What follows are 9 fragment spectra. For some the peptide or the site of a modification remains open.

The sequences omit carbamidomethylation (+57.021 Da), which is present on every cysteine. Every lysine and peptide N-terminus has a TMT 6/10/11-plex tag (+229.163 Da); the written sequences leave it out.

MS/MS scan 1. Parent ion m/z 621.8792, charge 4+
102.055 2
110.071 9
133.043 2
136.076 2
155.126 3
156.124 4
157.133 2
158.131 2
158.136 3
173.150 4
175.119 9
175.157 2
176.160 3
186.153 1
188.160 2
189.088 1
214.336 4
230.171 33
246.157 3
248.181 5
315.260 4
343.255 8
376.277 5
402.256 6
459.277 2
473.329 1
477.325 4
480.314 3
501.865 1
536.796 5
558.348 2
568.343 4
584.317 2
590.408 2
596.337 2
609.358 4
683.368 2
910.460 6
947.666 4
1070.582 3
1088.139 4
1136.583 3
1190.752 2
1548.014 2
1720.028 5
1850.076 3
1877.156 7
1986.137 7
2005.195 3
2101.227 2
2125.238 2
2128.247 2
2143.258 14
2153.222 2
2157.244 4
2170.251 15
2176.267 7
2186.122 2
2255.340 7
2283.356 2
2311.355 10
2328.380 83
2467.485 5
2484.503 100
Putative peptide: LHEAQEKNEKLTK (prob. 0.90)
Elemental formula: C99[13C]16H194N24[15N]4O31; Matched intensity: 40%; Backbone bonds with an ion: 9 of 12; Residues the ladder does not order: A4-E6, N8-E9
Fragment matches:
102.055 2 Imm-E
110.071 9 Imm-H
133.043 2 ?
136.076 2 ?
155.126 3 ?
156.124 4 ?
157.133 2 ?
158.131 2 ?
158.136 3 ?
173.150 4 ?
175.119 9 ?
175.157 2 ?
176.160 3 ?
186.153 1 ?
188.160 2 ?
189.088 1 ?
214.336 4 ?
230.171 33 whole tag
246.157 3 ?
248.181 5 ?
315.260 4 a1
343.255 8 b1
376.277 5 y1
402.256 6 ?
459.277 2 ?
473.329 1 ?
477.325 4 y2
480.314 3 b2
501.865 1 ?
536.796 5 ?
558.348 2 ?
568.343 4 ?
584.317 2 ?
590.408 2 y3
596.337 2 ?
609.358 4 b3
683.368 2 ?
910.460 6 ?
947.666 4 y4
1070.582 3 ?
1088.139 4 ?
1136.583 3 ?
1190.752 2 y6
1548.014 2 y7
1720.028 5 ?
1850.076 3 ?
1877.156 7 ?
1986.137 7 ?
2005.195 3 y11
2101.227 2 ?
2125.238 2 y12-NH3
2128.247 2 ?
2143.258 14 ?
2153.222 2 ?
2157.244 4 ?
2170.251 15 ?
2176.267 7 ?
2186.122 2 ?
2255.340 7 ?
2283.356 2 ?
2311.355 10 ?
2328.380 83 ?
2467.485 5 ?
2484.503 100 prec

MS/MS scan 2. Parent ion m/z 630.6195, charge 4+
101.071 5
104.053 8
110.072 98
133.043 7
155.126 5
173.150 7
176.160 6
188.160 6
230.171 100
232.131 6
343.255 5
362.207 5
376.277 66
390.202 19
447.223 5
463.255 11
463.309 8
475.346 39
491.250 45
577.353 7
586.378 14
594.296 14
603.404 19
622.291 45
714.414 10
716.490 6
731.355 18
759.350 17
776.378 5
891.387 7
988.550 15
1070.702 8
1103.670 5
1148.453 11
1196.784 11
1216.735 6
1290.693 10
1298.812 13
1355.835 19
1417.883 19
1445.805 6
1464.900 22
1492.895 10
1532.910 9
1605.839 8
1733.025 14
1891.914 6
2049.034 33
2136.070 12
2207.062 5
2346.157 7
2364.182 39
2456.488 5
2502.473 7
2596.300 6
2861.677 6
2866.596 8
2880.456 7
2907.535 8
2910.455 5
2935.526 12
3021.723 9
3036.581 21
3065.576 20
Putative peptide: LKLEQIDGHIAEHNSK (prob. 0.99)
Elemental formula: C103[13C]12H190N27[15N]3O32; Matched intensity: 37%; Backbone bonds with an ion: 9 of 15; Residues the ladder does not order: K2-Q5, I6-D7, I10-E12
Fragment matches:
101.071 5 Imm-Q
104.053 8 ?
110.072 98 Imm-H
133.043 7 ?
155.126 5 ?
173.150 7 ?
176.160 6 ?
188.160 6 ?
230.171 100 whole tag
232.131 6 ?
343.255 5 b1
362.207 5 ?
376.277 66 y1
390.202 19 ?
447.223 5 ?
463.255 11 ?
463.309 8 y2
475.346 39 ?
491.250 45 ?
577.353 7 y3
586.378 14 ?
594.296 14 ?
603.404 19 ?
622.291 45 ?
714.414 10 y4
716.490 6 ?
731.355 18 ?
759.350 17 ?
776.378 5 ?
891.387 7 ?
988.550 15 ?
1070.702 8 b5
1103.670 5 ?
1148.453 11 ?
1196.784 11 ?
1216.735 6 ?
1290.693 10 ?
1298.812 13 b7
1355.835 19 b8
1417.883 19 ?
1445.805 6 ?
1464.900 22 a9
1492.895 10 b9
1532.910 9 ?
1605.839 8 ?
1733.025 14 ?
1891.914 6 ?
2049.034 33 ?
2136.070 12 ?
2207.062 5 ?
2346.157 7 ?
2364.182 39 ?
2456.488 5 ?
2502.473 7 ?
2596.300 6 ?
2861.677 6 ?
2866.596 8 ?
2880.456 7 ?
2907.535 8 ?
2910.455 5 ?
2935.526 12 ?
3021.723 9 ?
3036.581 21 ?
3065.576 20 ?

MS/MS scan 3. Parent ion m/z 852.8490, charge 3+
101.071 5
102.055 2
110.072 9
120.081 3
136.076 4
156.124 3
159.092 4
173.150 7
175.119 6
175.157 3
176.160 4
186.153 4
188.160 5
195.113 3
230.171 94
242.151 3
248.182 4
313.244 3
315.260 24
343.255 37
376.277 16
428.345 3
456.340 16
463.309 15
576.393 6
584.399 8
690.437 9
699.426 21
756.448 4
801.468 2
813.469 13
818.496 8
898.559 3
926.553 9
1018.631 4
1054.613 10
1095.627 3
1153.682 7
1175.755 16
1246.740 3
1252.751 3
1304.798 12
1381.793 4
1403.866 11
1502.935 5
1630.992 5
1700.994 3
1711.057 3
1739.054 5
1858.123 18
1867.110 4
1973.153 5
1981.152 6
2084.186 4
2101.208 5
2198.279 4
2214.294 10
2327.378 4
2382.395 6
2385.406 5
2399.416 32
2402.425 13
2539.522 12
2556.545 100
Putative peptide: ILQDGGLQVVEKQNLSK (prob. 0.99)
Elemental formula: C105[13C]12H201N26[15N]3O33; Matched intensity: 78%; Backbone bonds with an ion: 16 of 16; Residues the ladder does not order: none
Fragment matches:
101.071 5 Imm-Q
102.055 2 Imm-E
110.072 9 ?
120.081 3 ?
136.076 4 ?
156.124 3 ?
159.092 4 ?
173.150 7 ?
175.119 6 ?
175.157 3 ?
176.160 4 ?
186.153 4 ?
188.160 5 ?
195.113 3 ?
230.171 94 whole tag
242.151 3 internal LQ
248.182 4 ?
313.244 3 ?
315.260 24 a1
343.255 37 b1
376.277 16 y1
428.345 3 a2
456.340 16 b2
463.309 15 y2
576.393 6 y3
584.399 8 b3
690.437 9 y4
699.426 21 b4
756.448 4 b5
801.468 2 y5-NH3
813.469 13 b6
818.496 8 y5
898.559 3 a7
926.553 9 b7
1018.631 4 ?
1054.613 10 b8
1095.627 3 ?
1153.682 7 b9
1175.755 16 y6
1246.740 3 ?
1252.751 3 b10
1304.798 12 y7
1381.793 4 b11
1403.866 11 y8
1502.935 5 y9
1630.992 5 y10
1700.994 3 ?
1711.057 3 a12
1739.054 5 b12
1858.123 18 y13
1867.110 4 b13
1973.153 5 y14
1981.152 6 b14
2084.186 4 y15-NH3
2101.208 5 y15
2198.279 4 ?
2214.294 10 y16
2327.378 4 ?
2382.395 6 ?
2385.406 5 ?
2399.416 32 ?
2402.425 13 ?
2539.522 12 ?
2556.545 100 prec

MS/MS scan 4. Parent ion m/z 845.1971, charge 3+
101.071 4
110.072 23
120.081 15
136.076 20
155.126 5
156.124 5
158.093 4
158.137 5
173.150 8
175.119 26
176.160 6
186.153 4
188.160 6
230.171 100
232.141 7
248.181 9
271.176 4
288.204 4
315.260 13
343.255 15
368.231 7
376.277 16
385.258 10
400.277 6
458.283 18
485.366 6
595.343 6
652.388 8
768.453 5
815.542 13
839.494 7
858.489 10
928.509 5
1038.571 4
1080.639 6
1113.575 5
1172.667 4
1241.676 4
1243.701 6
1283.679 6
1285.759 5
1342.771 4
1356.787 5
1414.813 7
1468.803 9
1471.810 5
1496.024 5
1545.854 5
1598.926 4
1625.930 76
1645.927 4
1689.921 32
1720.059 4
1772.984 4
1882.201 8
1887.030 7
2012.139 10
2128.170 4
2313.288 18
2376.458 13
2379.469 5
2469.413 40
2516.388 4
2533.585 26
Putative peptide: LKDKPLLSALDFEK (prob. 0.90)
Elemental formula: C107[13C]16H205N21[15N]4O30; Matched intensity: 30%; Backbone bonds with an ion: 5 of 13; Residues the ladder does not order: K2-D3, K4-L7, S8-D11, F12-E13
Fragment matches:
101.071 4 ?
110.072 23 ?
120.081 15 Imm-F
136.076 20 ?
155.126 5 ?
156.124 5 ?
158.093 4 ?
158.137 5 ?
173.150 8 ?
175.119 26 ?
176.160 6 ?
186.153 4 ?
188.160 6 ?
230.171 100 whole tag
232.141 7 ?
248.181 9 ?
271.176 4 ?
288.204 4 ?
315.260 13 a1
343.255 15 b1
368.231 7 ?
376.277 16 y1
385.258 10 ?
400.277 6 ?
458.283 18 ?
485.366 6 ?
595.343 6 ?
652.388 8 y3
768.453 5 ?
815.542 13 b3
839.494 7 ?
858.489 10 ?
928.509 5 ?
1038.571 4 y7
1080.639 6 ?
1113.575 5 ?
1172.667 4 ?
1241.676 4 ?
1243.701 6 ?
1283.679 6 ?
1285.759 5 ?
1342.771 4 ?
1356.787 5 ?
1414.813 7 ?
1468.803 9 ?
1471.810 5 ?
1496.024 5 b7
1545.854 5 ?
1598.926 4 ?
1625.930 76 ?
1645.927 4 ?
1689.921 32 ?
1720.059 4 ?
1772.984 4 ?
1882.201 8 b11
1887.030 7 ?
2012.139 10 ?
2128.170 4 ?
2313.288 18 ?
2376.458 13 ?
2379.469 5 ?
2469.413 40 ?
2516.388 4 ?
2533.585 26 prec

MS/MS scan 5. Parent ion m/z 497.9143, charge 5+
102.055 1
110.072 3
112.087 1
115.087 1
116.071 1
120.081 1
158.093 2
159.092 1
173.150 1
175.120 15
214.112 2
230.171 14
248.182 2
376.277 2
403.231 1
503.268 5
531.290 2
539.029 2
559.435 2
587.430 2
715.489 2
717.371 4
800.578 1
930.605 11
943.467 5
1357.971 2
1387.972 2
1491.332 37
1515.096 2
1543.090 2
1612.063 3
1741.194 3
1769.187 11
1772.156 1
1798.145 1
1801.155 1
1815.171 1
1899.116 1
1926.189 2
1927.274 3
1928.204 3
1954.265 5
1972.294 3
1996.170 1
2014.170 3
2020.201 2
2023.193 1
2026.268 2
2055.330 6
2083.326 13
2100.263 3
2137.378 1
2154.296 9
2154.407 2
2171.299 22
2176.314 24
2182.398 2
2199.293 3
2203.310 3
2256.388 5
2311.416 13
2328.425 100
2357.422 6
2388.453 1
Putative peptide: KQLKKPEWQVER (prob. 0.99)
Elemental formula: C103[13C]16H197N25[15N]4O27; Matched intensity: 24%; Backbone bonds with an ion: 8 of 11; Residues the ladder does not order: L3-K5, P6-E7
Fragment matches:
102.055 1 Imm-E
110.072 3 ?
112.087 1 Imm-R-NH3
115.087 1 ?
116.071 1 ?
120.081 1 ?
158.093 2 y1-NH3
159.092 1 Imm-W
173.150 1 ?
175.120 15 y1
214.112 2 ?
230.171 14 whole tag
248.182 2 ?
376.277 2 ?
403.231 1 y3
503.268 5 ?
531.290 2 y4
539.029 2 ?
559.435 2 a1
587.430 2 b1
715.489 2 b2
717.371 4 y5
800.578 1 a3
930.605 11 ?
943.467 5 y7
1357.971 2 ?
1387.972 2 ?
1491.332 37 ?
1515.096 2 a5
1543.090 2 b5
1612.063 3 ?
1741.194 3 a7
1769.187 11 b7
1772.156 1 ?
1798.145 1 ?
1801.155 1 ?
1815.171 1 ?
1899.116 1 y11
1926.189 2 ?
1927.274 3 ?
1928.204 3 ?
1954.265 5 ?
1972.294 3 ?
1996.170 1 ?
2014.170 3 ?
2020.201 2 ?
2023.193 1 ?
2026.268 2 ?
2055.330 6 a9
2083.326 13 b9
2100.263 3 ?
2137.378 1 ?
2154.296 9 ?
2154.407 2 a10
2171.299 22 ?
2176.314 24 ?
2182.398 2 b10
2199.293 3 ?
2203.310 3 ?
2256.388 5 ?
2311.416 13 ?
2328.425 100 ?
2357.422 6 ?
2388.453 1 ?

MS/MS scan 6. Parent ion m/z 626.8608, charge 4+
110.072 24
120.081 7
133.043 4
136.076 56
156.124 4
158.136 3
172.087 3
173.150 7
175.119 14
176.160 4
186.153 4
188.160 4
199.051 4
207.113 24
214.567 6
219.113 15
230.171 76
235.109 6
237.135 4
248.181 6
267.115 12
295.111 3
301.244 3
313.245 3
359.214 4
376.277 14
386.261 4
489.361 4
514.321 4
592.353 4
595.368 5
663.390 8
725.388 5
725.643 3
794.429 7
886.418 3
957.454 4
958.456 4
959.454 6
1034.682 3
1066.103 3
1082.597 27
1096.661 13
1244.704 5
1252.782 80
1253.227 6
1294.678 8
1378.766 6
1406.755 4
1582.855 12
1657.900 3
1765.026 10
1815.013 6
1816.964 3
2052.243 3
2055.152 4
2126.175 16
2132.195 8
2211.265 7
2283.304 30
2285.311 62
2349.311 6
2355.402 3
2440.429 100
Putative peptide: CCSGILKEM(ox)FAKK (prob. 0.60)
Fragment matches:
110.072 24 ?
120.081 7 Imm-F
133.043 4 Imm-C(cam)
136.076 56 ?
156.124 4 ?
158.136 3 ?
172.087 3 ?
173.150 7 ?
175.119 14 ?
176.160 4 ?
186.153 4 ?
188.160 4 ?
199.051 4 ?
207.113 24 ?
214.567 6 ?
219.113 15 ?
230.171 76 whole tag
235.109 6 ?
237.135 4 ?
248.181 6 ?
267.115 12 ?
295.111 3 ?
301.244 3 ?
313.245 3 ?
359.214 4 ?
376.277 14 y1
386.261 4 ?
489.361 4 ?
514.321 4 ?
592.353 4 ?
595.368 5 ?
663.390 8 ?
725.388 5 ?
725.643 3 ?
794.429 7 ?
886.418 3 ?
957.454 4 ?
958.456 4 ?
959.454 6 ?
1034.682 3 y5-CH4SO
1066.103 3 ?
1082.597 27 ?
1096.661 13 ?
1244.704 5 ?
1252.782 80 ?
1253.227 6 ?
1294.678 8 ?
1378.766 6 a8
1406.755 4 b8
1582.855 12 ?
1657.900 3 ?
1765.026 10 ?
1815.013 6 ?
1816.964 3 ?
2052.243 3 ?
2055.152 4 ?
2126.175 16 ?
2132.195 8 ?
2211.265 7 ?
2283.304 30 ?
2285.311 62 ?
2349.311 6 ?
2355.402 3 ?
2440.429 100 ?

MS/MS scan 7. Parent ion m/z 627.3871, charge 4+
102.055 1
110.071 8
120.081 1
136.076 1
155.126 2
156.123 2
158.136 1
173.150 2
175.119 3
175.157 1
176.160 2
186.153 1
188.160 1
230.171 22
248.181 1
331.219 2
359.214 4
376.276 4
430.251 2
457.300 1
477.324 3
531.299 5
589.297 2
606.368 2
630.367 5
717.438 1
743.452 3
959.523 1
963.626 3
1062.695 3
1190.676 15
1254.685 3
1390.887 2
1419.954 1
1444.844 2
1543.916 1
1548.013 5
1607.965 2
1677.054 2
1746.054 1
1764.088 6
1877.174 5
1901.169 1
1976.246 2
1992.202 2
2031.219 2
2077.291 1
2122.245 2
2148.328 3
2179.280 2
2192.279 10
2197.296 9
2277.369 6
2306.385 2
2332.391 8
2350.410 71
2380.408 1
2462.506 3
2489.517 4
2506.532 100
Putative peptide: EATVISEQKVKETK (prob. 0.99)
Elemental formula: C100[13C]16H200N22[15N]4O33; Matched intensity: 52%; Backbone bonds with an ion: 13 of 13; Residues the ladder does not order: none
Fragment matches:
102.055 1 Imm-E
110.071 8 ?
120.081 1 ?
136.076 1 ?
155.126 2 ?
156.123 2 ?
158.136 1 ?
173.150 2 ?
175.119 3 ?
175.157 1 ?
176.160 2 ?
186.153 1 ?
188.160 1 ?
230.171 22 whole tag
248.181 1 ?
331.219 2 a1
359.214 4 b1
376.276 4 y1
430.251 2 b2
457.300 1 ?
477.324 3 y2
531.299 5 b3
589.297 2 ?
606.368 2 y3
630.367 5 b4
717.438 1 ?
743.452 3 b5
959.523 1 b7
963.626 3 y4
1062.695 3 y5
1190.676 15 ?
1254.685 3 ?
1390.887 2 ?
1419.954 1 y6
1444.844 2 b9
1543.916 1 b10
1548.013 5 y7
1607.965 2 ?
1677.054 2 y8
1746.054 1 ?
1764.088 6 y9
1877.174 5 y10
1901.169 1 b11
1976.246 2 y11
1992.202 2 ?
2031.219 2 ?
2077.291 1 y12
2122.245 2 ?
2148.328 3 y13
2179.280 2 ?
2192.279 10 ?
2197.296 9 ?
2277.369 6 ?
2306.385 2 ?
2332.391 8 ?
2350.410 71 ?
2380.408 1 ?
2462.506 3 ?
2489.517 4 ?
2506.532 100 prec

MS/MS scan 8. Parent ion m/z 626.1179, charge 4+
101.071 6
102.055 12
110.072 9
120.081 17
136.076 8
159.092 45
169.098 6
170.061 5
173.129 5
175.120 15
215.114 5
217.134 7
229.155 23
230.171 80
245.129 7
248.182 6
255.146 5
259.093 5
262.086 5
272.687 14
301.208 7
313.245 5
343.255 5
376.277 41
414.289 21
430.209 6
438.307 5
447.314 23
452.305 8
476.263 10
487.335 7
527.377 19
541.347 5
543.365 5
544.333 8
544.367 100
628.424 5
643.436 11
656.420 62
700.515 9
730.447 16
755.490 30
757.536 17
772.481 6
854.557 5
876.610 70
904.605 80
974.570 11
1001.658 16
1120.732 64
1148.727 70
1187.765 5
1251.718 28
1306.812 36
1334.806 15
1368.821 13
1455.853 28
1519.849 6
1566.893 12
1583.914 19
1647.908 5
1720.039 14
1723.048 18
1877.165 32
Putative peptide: ALLEVVQSGGKNIELAVM(ox)R (prob. 0.90)
Elemental formula: C104[13C]8H195N27[15N]2O32S; Matched intensity: 27%; Backbone bonds with an ion: 8 of 18; Residues the ladder does not order: S8-M18
Fragment matches:
101.071 6 Imm-Q
102.055 12 Imm-E
110.072 9 ?
120.081 17 ?
136.076 8 ?
159.092 45 ?
169.098 6 ?
170.061 5 ?
173.129 5 ?
175.120 15 y1
215.114 5 ?
217.134 7 ?
229.155 23 ?
230.171 80 whole tag
245.129 7 ?
248.182 6 ?
255.146 5 ?
259.093 5 ?
262.086 5 ?
272.687 14 ?
301.208 7 b1
313.245 5 ?
343.255 5 ?
376.277 41 ?
414.289 21 b2
430.209 6 ?
438.307 5 ?
447.314 23 ?
452.305 8 ?
476.263 10 ?
487.335 7 ?
527.377 19 b3
541.347 5 y5-CH4SO
543.365 5 ?
544.333 8 ?
544.367 100 ?
628.424 5 a4
643.436 11 ?
656.420 62 b4
700.515 9 ?
730.447 16 ?
755.490 30 b5
757.536 17 ?
772.481 6 ?
854.557 5 b6
876.610 70 ?
904.605 80 ?
974.570 11 ?
1001.658 16 ?
1120.732 64 ?
1148.727 70 ?
1187.765 5 ?
1251.718 28 ?
1306.812 36 ?
1334.806 15 ?
1368.821 13 y11-CH4SO
1455.853 28 y12-CH4SO
1519.849 6 y12
1566.893 12 ?
1583.914 19 y13-CH4SO
1647.908 5 y13
1720.039 14 ?
1723.048 18 ?
1877.165 32 ?

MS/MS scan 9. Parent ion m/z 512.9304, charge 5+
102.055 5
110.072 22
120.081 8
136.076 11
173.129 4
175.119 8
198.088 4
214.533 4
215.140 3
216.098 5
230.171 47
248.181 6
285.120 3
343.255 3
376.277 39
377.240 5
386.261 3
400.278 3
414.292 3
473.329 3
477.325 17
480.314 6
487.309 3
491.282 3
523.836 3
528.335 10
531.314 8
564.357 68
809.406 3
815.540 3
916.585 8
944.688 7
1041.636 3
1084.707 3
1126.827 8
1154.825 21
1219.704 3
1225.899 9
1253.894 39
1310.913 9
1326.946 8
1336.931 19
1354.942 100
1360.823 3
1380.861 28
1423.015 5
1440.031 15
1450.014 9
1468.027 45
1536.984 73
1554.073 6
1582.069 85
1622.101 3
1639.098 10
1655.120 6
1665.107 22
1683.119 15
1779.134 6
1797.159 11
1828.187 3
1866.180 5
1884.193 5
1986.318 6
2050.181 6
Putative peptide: KKPIVTINTNSISTK (prob. 0.99)
Elemental formula: C104[13C]16H210N24[15N]4O31; Matched intensity: 68%; Backbone bonds with an ion: 12 of 14; Residues the ladder does not order: K1-K2, P3-I4
Fragment matches:
102.055 5 ?
110.072 22 ?
120.081 8 ?
136.076 11 ?
173.129 4 ?
175.119 8 ?
198.088 4 internal NT-H2O
214.533 4 ?
215.140 3 internal TI
216.098 5 internal NT
230.171 47 whole tag
248.181 6 ?
285.120 3 ?
343.255 3 ?
376.277 39 y1
377.240 5 ?
386.261 3 ?
400.278 3 ?
414.292 3 ?
473.329 3 ?
477.325 17 y2
480.314 6 ?
487.309 3 ?
491.282 3 ?
523.836 3 ?
528.335 10 ?
531.314 8 ?
564.357 68 y3
809.406 3 ?
815.540 3 ?
916.585 8 ?
944.688 7 b2
1041.636 3 ?
1084.707 3 ?
1126.827 8 a4
1154.825 21 b4
1219.704 3 ?
1225.899 9 a5
1253.894 39 b5
1310.913 9 ?
1326.946 8 a6
1336.931 19 b6-H2O
1354.942 100 b6
1360.823 3 ?
1380.861 28 ?
1423.015 5 ?
1440.031 15 a7
1450.014 9 b7-H2O
1468.027 45 b7
1536.984 73 ?
1554.073 6 a8
1582.069 85 b8
1622.101 3 ?
1639.098 10 ?
1655.120 6 a9
1665.107 22 b9-H2O
1683.119 15 b9
1779.134 6 ?
1797.159 11 b10
1828.187 3 ?
1866.180 5 b11-H2O
1884.193 5 b11
1986.318 6 ?
2050.181 6 ?

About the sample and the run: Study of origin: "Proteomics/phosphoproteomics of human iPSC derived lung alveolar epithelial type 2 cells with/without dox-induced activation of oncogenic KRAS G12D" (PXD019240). Source species: Homo sapiens. For digestion, trypsin was used. Mass spectrometer: Q Exactive HF-X. Processing: isotope clusters collapsed and converted to charge 1; other peaks left as measured.